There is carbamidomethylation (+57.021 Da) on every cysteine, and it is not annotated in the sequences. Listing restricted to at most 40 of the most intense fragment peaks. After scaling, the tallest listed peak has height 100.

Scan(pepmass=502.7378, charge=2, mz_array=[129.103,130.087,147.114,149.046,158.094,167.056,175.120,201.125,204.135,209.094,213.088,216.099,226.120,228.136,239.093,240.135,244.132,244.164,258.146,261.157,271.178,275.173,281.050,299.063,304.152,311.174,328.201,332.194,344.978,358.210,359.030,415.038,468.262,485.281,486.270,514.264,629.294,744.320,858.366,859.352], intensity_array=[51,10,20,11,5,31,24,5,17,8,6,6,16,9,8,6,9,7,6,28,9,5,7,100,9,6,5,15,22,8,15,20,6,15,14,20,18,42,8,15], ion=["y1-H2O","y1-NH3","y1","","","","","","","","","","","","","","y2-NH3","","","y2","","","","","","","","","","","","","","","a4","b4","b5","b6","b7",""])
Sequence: REIDDDNK
How sure: firm
Alternatives: none found
Chemical formula: C39H65N13O18
Precursor mass error: +4.0 ppm
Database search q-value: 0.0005
Order not shown by the fragments: R1-D4

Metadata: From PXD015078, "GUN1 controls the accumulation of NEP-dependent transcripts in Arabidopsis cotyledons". The origin of the sample is Arabidopsis thaliana. Enzyme used for proteolysis: trypsin. Source instrument: Q Exactive.